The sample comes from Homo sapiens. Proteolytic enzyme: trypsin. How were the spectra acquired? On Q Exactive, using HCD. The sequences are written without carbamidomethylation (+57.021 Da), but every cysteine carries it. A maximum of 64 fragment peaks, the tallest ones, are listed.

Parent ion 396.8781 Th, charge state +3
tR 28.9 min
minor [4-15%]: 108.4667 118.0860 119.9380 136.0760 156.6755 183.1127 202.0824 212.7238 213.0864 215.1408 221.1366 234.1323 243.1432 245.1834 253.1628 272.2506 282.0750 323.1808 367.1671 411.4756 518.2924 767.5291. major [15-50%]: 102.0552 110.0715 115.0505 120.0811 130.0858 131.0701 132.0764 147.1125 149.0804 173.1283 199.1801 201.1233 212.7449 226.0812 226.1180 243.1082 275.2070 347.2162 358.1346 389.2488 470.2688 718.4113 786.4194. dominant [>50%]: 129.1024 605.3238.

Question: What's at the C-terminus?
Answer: Lysine, i.e. K.

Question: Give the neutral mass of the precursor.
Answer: Using (m/z − 1.00728) × 3, the mass is 1187.612 Da.

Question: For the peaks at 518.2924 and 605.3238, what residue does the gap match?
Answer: A gap of 87.0314 fits serine (S), residue mass 87.0320.

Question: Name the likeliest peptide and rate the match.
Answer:
1) NQDLISENKK, almost certain, 99%

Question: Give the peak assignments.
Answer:
ion	m/z
y1	147.11
y2	275.21
y3	389.25
y4	518.29
y5	605.32
y6	718.41
b2	243.11
b3	358.13
y1-H2O	129.10
y1-NH3	130.09
b2-NH3	226.08
Imm-E	102.06

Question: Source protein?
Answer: Transport and Golgi organization protein 1 homolog (MIA3, Q5JRA6), residues 1300 to 1309.

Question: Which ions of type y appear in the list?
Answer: y1, y2, y3, y4, y5 and y6.

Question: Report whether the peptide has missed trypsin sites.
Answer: Cleavage did not occur after K9; the total is 1.